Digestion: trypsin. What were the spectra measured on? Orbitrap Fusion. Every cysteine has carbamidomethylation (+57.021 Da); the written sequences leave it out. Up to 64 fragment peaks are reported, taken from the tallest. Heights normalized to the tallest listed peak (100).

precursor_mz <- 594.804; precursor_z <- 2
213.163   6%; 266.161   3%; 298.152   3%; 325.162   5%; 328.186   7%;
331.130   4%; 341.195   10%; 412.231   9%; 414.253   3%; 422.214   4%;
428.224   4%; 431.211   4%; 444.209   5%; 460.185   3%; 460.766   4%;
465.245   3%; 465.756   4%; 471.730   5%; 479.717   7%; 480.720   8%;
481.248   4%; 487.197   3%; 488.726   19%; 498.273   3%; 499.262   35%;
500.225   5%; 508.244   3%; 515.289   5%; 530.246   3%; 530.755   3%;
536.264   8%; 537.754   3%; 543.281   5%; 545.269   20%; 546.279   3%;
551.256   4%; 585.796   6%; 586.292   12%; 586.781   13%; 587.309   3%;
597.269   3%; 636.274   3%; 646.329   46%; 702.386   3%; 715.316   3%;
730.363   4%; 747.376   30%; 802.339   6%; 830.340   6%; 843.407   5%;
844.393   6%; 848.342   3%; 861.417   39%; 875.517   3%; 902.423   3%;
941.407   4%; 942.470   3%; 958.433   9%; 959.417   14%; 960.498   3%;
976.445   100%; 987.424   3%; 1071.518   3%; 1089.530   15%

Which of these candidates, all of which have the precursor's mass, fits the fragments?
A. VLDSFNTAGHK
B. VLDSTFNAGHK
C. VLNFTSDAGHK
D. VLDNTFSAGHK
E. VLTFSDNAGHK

D, namely VLDNTFSAGHK. How many b and y ions does each candidate match? 10 for A, 10 for B, 7 for C, 14 for D and 7 for E.

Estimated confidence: confident
Matched peaks: 213.163 b2; 266.161 y2-H2O; 328.186 b3; 341.195 y3; 412.231 y4; 422.214 y8-H2O^2+; 431.211 y8^2+; 444.209 internal-LDNT; 479.717 y9-H2O^2+; 481.248 y5-H2O; 488.726 y9^2+; 499.262 y5; 536.264 y10-H2O^2+; 543.281 b5; 545.269 y10^2+; 585.796 parent-H2O^2+; 586.292 parent-NH3^2+; 646.329 y6; 747.376 y7; 843.407 y8-H2O; 844.393 y8-NH3; 861.417 y8; 958.433 y9-H2O; 959.417 y9-NH3; 976.445 y9; 1071.518 y10-H2O; 1089.530 y10